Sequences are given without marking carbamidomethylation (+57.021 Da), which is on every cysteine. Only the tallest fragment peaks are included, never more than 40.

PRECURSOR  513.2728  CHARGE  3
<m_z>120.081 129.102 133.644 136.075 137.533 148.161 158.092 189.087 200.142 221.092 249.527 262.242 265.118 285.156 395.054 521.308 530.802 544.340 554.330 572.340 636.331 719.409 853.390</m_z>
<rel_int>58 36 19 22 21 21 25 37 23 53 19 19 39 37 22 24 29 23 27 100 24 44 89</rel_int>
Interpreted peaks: 572.34: b6 | 853.39: y7 | 120.08: Imm-F | 129.10: y1-H2O | 554.33: b6-H2O | 521.31: y4 | 636.33: y5
Match: KSGISVIGCDFNIK
Probability: 90%
Elemental formula: C67H112N18O21S; Precursor mass error: -0.3 ppm; Intensity explained: 44%; Cleavages seen: 4 of 13; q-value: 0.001; Taxon: Dictyostelium discoideum; Measured neutral mass: 1536.797 Da; Residues the ladder does not order: K1-V6, G8-C9, F11-K14

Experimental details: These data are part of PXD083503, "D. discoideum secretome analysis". Sample source (organism): Dictyostelium discoideum. Recorded for this sample: material: culture supernatant (secretome); treatment: starvation; time: 6 h; medium: phosphate buffer-sorbitol with 100 µM CaCl2. Digestion was done with trypsin. Data were collected on Q Exactive.